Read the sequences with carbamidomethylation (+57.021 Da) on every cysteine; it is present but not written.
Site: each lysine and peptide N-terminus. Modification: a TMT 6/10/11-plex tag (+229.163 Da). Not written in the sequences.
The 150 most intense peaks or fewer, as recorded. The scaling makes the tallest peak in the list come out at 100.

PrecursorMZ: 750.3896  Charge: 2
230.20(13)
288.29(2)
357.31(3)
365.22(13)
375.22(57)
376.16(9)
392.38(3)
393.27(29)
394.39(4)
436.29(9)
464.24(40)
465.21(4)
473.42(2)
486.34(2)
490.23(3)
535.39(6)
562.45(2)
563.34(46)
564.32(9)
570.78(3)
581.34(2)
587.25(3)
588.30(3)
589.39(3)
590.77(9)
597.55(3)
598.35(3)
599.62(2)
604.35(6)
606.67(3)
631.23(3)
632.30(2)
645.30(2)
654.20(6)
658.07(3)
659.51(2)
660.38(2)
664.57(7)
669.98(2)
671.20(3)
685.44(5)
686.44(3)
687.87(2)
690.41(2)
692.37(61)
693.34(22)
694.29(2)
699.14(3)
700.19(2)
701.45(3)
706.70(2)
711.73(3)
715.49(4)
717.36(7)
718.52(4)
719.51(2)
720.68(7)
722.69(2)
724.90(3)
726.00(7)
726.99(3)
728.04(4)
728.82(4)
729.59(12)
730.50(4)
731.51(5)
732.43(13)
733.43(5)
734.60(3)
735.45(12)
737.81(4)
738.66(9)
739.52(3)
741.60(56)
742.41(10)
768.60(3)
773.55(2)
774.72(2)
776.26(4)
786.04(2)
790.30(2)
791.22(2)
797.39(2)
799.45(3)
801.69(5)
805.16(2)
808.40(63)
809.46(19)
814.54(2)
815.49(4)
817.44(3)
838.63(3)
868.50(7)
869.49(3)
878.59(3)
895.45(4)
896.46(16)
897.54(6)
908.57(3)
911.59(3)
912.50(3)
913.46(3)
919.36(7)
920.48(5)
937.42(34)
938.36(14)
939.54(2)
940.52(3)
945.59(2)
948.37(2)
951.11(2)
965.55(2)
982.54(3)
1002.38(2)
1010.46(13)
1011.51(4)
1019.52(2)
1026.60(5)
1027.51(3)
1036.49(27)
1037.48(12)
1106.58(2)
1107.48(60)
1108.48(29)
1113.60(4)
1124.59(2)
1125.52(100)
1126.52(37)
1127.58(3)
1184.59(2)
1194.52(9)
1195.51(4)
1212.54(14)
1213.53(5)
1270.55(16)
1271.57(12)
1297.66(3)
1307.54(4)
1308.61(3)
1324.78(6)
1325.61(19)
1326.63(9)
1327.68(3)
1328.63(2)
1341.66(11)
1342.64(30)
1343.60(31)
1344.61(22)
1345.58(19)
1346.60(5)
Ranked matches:
#1 YAVEGFNDSLR (0.99)
Modified residues: only the fixed ones; Formula: C64[13C]4H103N16[15N]O21; Precursor mass error: +1.8 ppm; Explained intensity: 60%; Cleavages seen: 9 of 10; Precursor neutral mass: 1498.765 Da; Residues the ladder does not order: G5-F6
Fragment assignments: 1125.52 b8, 808.40 y7, 692.37 b4, 1107.48 y10, 375.22 y3, 741.60 precursor-H2O²⁺, 563.34 b3, 464.24 b2, 1126.52 b8+i, 937.42 y8, 393.27 b1, 1036.49 y9, 693.34 b4+i, 1325.61 b10, 809.46 y7+i, 896.46 b6, 938.36 y8+i, 1212.54 b9, 365.22 a1, 1010.46 b7, 1037.48 y9+i, 436.29 a2, 1194.52 b9-H2O, 564.32 b3+i, 1326.63 b10+i, 376.16 y3+i, 919.36 y8-H2O, 535.39 a3, 897.54 b6+i, 604.35 y5, 1213.53 b9+i, 394.39 b1+i, 1011.51 b7+i, 465.21 b2+i, 490.23 y4, 587.25 y5-NH3, 288.29 y2

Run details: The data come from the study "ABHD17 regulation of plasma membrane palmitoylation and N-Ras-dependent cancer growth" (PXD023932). This one is from Homo sapiens. Recorded for this sample: strain: OCI-AML3; material: cells. Peptides were produced with trypsin as the protease. Fragmentation technique: CID. Fragments were measured at unit resolution, so match them within 0.5 m/z.